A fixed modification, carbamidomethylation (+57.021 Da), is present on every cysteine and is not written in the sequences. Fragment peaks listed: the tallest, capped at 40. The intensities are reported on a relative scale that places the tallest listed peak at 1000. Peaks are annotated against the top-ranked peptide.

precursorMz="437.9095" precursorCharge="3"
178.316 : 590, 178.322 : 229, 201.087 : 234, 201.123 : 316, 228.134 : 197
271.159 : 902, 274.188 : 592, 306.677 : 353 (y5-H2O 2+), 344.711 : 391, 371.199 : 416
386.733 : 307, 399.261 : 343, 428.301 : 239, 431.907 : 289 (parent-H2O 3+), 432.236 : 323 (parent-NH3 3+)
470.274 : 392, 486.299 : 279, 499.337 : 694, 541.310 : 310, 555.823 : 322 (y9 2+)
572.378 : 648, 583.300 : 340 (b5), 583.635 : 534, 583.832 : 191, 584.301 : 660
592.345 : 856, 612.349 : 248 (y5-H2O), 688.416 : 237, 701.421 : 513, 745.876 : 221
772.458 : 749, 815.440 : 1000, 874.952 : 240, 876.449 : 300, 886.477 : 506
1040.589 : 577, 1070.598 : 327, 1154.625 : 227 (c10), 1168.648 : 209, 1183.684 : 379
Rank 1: NSQRPVNLDLR
Reliability: 90%
Alternatives: none close
Mods: none
Formula: C54H94N20O18
Theoretical neutral mass: 1310.7055 Da
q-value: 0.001
Further peaks fit a co-eluting peptide: KAGNVAAEGAIAIK (3+, m/z 438.26): b5 470.274, b6 541.310, y6 572.378, y7 701.421, y8 772.458

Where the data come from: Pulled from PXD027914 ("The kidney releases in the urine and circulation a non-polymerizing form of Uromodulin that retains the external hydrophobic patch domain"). The study asks whether a non-polymerizing form of uromodulin that keeps the external hydrophobic patch (THP+EHP) exists in urine and serum. Uromodulin was immunoprecipitated from human urine (after removing polymerizing THP) or from serum and digested with trypsin or chymotrypsin to map its C terminus by LC-MS/MS with different fragmentation modes. Sample details: organism: Homo sapiens; method: Orbitrap Fusion Lumos, trypsin digest, EThcD. The proteins underwent trypsin digestion. Precursors were fragmented using EThcD.